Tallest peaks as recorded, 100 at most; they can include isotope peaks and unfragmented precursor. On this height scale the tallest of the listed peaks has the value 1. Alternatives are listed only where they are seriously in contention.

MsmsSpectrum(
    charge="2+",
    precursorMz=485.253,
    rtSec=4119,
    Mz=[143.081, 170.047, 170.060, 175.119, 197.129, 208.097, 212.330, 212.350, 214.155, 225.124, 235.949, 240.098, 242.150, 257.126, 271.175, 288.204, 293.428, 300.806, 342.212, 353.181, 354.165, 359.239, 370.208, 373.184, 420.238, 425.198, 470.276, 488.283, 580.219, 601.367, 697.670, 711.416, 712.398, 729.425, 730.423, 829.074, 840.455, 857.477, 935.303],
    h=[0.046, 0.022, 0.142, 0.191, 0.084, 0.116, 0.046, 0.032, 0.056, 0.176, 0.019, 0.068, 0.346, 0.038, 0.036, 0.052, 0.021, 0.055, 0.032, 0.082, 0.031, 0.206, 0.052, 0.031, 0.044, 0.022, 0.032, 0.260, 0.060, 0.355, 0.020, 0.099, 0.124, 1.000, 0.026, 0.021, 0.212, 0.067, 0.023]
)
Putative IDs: {"(-17.03)-QQLEEALR": "almost certain, 99%"}
Mods: cyclisation to pyroglutamate on the N-terminus
Formula: C41H68N12O15
Calculated monoisotopic mass: 968.4927 Da
Intensity explained: 30%
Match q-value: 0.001
Precursor neutral mass: 968.491 Da
Order taken from the database: Q1-Q2
Peak annotations: y1 = 175.119 | b2 = 240.098 | y2-NH3 = 271.175 | y2 = 288.204 | y3-NH3 = 342.212 | b3 = 353.181 | y3 = 359.239 | y4-H2O = 470.276 | y4 = 488.283 | y6-H2O = 712.398 | y7-H2O = 840.455

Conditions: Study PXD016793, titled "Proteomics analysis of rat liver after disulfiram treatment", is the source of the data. The material is from Rattus norvegicus. Recorded for this sample: strain: Sprague-Dawley; material: liver; treatment: none (standard diet alone); dose: 0 mg/kg body weight; medium: standard diet; time: 12 weeks. Cleavage enzyme: trypsin. Fragment spectra were generated by HCD and measured on Q Exactive.